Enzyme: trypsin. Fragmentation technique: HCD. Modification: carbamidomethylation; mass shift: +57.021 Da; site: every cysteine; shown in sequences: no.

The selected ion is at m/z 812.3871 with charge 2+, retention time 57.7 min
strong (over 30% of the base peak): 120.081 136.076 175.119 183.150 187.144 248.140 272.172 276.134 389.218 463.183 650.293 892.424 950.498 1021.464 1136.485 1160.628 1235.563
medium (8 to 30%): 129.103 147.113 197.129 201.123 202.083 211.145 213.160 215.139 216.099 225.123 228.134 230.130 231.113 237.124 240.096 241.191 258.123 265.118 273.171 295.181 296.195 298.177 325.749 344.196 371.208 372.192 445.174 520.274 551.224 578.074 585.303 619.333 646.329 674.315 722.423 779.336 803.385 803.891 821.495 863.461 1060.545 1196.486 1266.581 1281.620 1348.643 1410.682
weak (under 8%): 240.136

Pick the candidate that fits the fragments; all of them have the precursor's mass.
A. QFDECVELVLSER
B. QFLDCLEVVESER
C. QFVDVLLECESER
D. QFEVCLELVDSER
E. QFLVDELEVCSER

E
Matched b and y ions by option: 3 for A, 5 for B, 3 for C, 3 for D and 11 for E.

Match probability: 99%
Peaks accounted for: 120.081 = F immonium, 175.119 = y1, 213.160 = internal LV, 248.140 = a2, 258.123 = b2-18, 276.134 = b2, 371.208 = b3-18, 372.192 = b3-17, 389.218 = b3, 551.224 = y4, 585.303 = b5-18, 650.293 = y5, 779.336 = y6, 803.385 = prec-18^2, 803.891 = prec-18^2 13C, 892.424 = y7, 1021.464 = y8, 1136.485 = y9, 1235.563 = y10, 1348.643 = y11